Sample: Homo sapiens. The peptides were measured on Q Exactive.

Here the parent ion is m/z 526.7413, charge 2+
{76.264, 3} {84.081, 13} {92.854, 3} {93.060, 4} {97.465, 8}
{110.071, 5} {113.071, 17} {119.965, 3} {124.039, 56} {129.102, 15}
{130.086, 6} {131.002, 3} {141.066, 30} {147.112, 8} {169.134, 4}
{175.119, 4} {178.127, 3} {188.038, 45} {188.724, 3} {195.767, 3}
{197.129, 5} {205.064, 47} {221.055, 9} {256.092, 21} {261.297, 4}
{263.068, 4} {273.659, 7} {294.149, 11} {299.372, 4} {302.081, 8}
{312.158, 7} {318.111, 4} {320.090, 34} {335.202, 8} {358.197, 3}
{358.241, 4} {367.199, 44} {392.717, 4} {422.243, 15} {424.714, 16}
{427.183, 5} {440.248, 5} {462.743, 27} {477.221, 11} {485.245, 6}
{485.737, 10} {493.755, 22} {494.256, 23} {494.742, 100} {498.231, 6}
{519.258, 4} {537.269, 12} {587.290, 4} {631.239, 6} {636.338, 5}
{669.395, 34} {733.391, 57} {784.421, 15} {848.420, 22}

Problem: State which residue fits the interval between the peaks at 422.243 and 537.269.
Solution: Difference 115.026, in line with aspartate (D) (residue mass 115.027).

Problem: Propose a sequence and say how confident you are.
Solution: GM[Oxidation]DPVDKM[Oxidation]K, probability 99%

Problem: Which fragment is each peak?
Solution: 84.081 K-NH3 immonium; 129.102 y(1)-H2O; 130.086 y(1)-NH3; 141.066 b(2)-CH4SO; 147.112 y(1); 205.064 b(2); 256.092 b(3)-CH4SO; 294.149 y(2); 302.081 b(3)-H2O; 312.158 int. DPV; 320.090 b(3); 335.202 y(6)-CH4SO++; 358.197 y(6)-H2O++; 358.241 y(3)-CH4SO; 367.199 y(6)++; 392.717 y(7)-CH4SO++; 422.243 y(3); 424.714 y(7)++; 427.183 int. DPVD; 440.248 int. PVDK; 494.742 parent-CH4SO++; 498.231 y(8)++; 519.258 y(4)-H2O; 537.269 y(4); 587.290 int. PVDKM[Oxidation]; 631.239 b(6); 636.338 y(5); 669.395 y(6)-CH4SO; 733.391 y(6); 784.421 y(7)-CH4SO; 848.420 y(7)